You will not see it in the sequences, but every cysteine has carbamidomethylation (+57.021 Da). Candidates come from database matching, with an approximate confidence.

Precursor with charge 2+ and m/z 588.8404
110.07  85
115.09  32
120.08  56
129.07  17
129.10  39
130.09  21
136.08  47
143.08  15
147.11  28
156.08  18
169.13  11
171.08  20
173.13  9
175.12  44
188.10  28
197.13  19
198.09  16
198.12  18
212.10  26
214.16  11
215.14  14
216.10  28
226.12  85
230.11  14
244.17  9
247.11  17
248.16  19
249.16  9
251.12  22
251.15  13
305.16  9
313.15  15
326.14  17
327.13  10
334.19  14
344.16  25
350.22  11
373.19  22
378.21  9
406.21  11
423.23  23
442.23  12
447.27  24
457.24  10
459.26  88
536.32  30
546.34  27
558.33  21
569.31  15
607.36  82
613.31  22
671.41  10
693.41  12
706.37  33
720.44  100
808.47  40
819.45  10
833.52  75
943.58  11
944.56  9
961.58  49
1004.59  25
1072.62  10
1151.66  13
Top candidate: NTQLLALTFR (99%)
Precursor mass error: -0.0 ppm
Share of listed intensity explained: 38%
Cleavages seen: 7 of 9
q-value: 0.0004
Precursor neutral mass: 1175.666 Da
Order taken from the database: N1-T2, T8-F9
Annotated peaks: 720.44 y6; 607.36 y5; 833.52 y7; 120.08 imm. F; 961.58 y8; 175.12 y1; 536.32 y4; 216.10 b2; 188.10 a2; 344.16 b3; 423.23 y3; 326.14 b3-H2O; 198.09 b2-H2O; 406.21 y3-NH3; 943.58 y8-H2O; 327.13 b3-NH3; 457.24 b4; 305.16 y2-NH3; 944.56 y8-NH3

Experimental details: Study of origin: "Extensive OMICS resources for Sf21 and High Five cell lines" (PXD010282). The study's record names Spodoptera frugiperda and Trichoplusia ni. Recorded for this sample: strain: Sf21; material: cells; extract: tryptic peptides, high pH reversed-phase prefractionated; method: MaxQuant Andromeda peak list, HCD FTMS. The proteins underwent trypsin digestion. Peaks come from MaxQuant's processed lists, in which most multiply charged fragments are given as 1+.